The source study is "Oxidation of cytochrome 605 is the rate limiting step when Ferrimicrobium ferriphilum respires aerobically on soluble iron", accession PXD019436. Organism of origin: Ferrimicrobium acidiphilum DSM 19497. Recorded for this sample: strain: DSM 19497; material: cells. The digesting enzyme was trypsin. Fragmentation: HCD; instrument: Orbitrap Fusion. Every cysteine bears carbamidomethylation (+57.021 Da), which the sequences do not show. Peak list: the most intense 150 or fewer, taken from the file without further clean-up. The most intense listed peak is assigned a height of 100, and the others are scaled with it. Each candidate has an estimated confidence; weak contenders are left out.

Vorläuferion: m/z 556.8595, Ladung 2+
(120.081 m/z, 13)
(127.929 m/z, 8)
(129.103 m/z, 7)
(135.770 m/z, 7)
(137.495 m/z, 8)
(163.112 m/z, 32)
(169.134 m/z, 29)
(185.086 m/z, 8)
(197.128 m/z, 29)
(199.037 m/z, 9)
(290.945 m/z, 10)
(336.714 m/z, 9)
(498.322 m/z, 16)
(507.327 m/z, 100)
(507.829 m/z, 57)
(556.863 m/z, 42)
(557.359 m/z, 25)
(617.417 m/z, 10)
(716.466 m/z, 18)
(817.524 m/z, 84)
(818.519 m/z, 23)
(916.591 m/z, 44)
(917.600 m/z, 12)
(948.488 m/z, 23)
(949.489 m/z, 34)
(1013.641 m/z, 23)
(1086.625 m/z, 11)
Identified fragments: y5 = 617.417, y6 +V = 716.466, y7 +T = 817.524, y8 +V = 916.591, y9 +P = 1013.641, y9 2+ = 507.327, b2 +VP = 197.128, y1-H2O = 129.103, y9-H2O 2+ = 498.322, a2 = 169.134, prec 2+ = 556.863, y9 2+ 13C = 507.829, y8 13C = 917.600
Rank 1: VPVTVLMLIK
Assignment confidence: very strong, 99%
Runners-up: none found
Mods: none
Elemental formula: C53H97N11O12S
Calculated mass: 1111.7039 Da
Explained intensity: 68%
Cleavages seen: 5 of 9
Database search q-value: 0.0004
Protein: Type I restriction enzyme EcoKI subunit R (FEAC_25670, A0A0D8FR45)
Taxon: Ferrimicrobium acidiphilum
Precursor neutral mass: 1111.704 Da
Residues whose order the peaks leave open: L6-K10